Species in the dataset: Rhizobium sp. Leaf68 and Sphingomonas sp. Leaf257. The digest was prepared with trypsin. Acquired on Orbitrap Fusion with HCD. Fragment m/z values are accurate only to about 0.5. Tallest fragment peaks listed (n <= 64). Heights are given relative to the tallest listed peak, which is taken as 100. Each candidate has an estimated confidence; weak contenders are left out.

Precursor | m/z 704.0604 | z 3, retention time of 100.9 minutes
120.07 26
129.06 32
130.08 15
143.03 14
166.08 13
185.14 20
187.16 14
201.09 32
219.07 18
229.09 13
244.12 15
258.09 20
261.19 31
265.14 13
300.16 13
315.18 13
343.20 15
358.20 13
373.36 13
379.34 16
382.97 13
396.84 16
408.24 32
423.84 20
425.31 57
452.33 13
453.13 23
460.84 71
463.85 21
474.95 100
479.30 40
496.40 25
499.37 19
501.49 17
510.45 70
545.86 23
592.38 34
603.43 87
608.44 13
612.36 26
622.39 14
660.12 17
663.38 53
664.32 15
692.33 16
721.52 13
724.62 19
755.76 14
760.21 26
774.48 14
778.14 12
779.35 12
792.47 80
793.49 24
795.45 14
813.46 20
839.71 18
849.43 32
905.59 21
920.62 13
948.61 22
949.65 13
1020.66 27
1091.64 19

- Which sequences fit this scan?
  KLHQTIAGVAADIEALAFNK
Assignment confidence: 99%

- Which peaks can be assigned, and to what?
    120.07 imm(F)
  129.06 y1-H2O+
  244.12 y2-NH3+
  261.19 y2+
  379.34 b3+
  408.24 y3+
  425.31 b8++
  474.95 b9++
  479.30 y4+
  510.45 b10++
  545.86 b11++
  592.38 y5+
  603.43 b12++
  608.44 b5+
  660.12 y13++ or b13++
  663.38 y6+
  664.32 y6+ M+1
  721.52 b6+
  724.62 b14++
  760.21 b15++
  774.48 b7-H2O+ or y7-H2O+
  792.47 y7+ or b7+
  849.43 b8+
  905.59 y8+
  920.62 a9+
  948.61 b9+
  949.65 b9+ M+1
  1020.66 y9+
  1091.64 y10+

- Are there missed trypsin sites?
  Yes, 1: after K1.

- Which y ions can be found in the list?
  y2, y3, y4, y5, y6, y8, y9 and y10.

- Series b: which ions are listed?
  b3, b5, b6, b8, b9, b10, b11, b12, b14 and b15.